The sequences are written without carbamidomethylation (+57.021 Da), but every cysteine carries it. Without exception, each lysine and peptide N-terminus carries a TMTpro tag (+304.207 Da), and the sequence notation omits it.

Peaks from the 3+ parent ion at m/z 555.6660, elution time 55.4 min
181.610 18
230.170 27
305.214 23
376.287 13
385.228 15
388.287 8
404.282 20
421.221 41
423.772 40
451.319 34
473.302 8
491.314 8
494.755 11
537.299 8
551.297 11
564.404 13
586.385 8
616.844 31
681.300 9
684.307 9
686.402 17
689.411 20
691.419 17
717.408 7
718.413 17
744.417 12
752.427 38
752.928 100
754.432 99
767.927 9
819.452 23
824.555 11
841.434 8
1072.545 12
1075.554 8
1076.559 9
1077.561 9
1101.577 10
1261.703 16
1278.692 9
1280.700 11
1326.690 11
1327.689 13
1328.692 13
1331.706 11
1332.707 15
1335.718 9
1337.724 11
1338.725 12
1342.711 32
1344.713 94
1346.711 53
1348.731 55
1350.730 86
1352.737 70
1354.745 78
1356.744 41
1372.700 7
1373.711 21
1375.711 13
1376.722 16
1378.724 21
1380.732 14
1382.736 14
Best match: VSVNDFIIK, carrying a sodium ion in place of a proton (+21.982 Da) at an undetermined site
Estimated probability: 40%
Competing matches: something else (prob. 60%)
Observed mass: 1663.976 Da
What each peak is:
305.21	tag ion
376.29	a1
404.28	b1
451.32	y1
473.30	b2-18
491.31	b2
564.40	y2
824.56	y4
841.43	b5
1101.58	b7
1261.70	y8

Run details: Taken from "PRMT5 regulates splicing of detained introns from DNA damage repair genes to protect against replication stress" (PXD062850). The sample derives from Homo sapiens. Sample details: material: Merkel cell carcinoma cells. enzyme=trypsin. Fragment spectra were generated by HCD and measured on Orbitrap Eclipse.